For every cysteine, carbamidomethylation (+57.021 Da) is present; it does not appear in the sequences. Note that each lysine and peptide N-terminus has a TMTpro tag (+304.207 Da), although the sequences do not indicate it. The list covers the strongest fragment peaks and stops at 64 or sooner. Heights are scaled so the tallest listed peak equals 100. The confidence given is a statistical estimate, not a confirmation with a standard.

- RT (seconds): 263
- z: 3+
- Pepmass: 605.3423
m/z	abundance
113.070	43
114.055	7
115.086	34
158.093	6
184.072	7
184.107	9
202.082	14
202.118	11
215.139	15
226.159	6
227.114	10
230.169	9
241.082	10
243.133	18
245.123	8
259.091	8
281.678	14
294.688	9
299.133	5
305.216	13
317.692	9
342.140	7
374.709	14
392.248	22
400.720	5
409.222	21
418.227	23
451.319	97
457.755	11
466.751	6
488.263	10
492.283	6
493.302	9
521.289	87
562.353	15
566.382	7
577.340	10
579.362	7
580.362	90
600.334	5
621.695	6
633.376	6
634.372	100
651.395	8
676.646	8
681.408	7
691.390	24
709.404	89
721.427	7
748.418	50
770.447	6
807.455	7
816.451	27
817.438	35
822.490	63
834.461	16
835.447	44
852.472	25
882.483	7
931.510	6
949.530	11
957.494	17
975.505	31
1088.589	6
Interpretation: SELNSR(cit)LEEK
Reliability: high
Could also be: -
Chemical formula: C65[13C]14H134N16[15N]4O27 | Intensity explained: 66% | Species: Homo sapiens | Measured neutral mass: 1813.005 Da
Ion assignments:
451.319: y1
580.362: y2
709.404: y3
822.490: y4
392.248: b1
521.289: b2
634.372: b3
748.418: b4
835.447: b5
562.353: y2-H2O
281.678: y2-H2O^2
691.390: y3-H2O
817.438: b5-H2O
975.505: b6-NH3
1088.589: b7-NH3
807.455: a5
184.072: internal NS-H2O
202.082: internal NS
215.139: internal EL-CO
227.114: internal SR(cit)-H2O
241.082: internal EE-H2O
243.133: internal EL
245.123: internal SR(cit)
259.091: internal EE
305.216: whole tag

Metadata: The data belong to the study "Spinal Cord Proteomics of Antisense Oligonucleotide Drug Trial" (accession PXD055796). Taxon: Homo sapiens. Sample conditions: run type: fraction series; material: spinal cord tissue; extract: high-pH reversed-phase peptide fraction; fraction: 55. Enzyme used for proteolysis: trypsin. Fragmentation by HCD; spectra measured on Orbitrap Astral.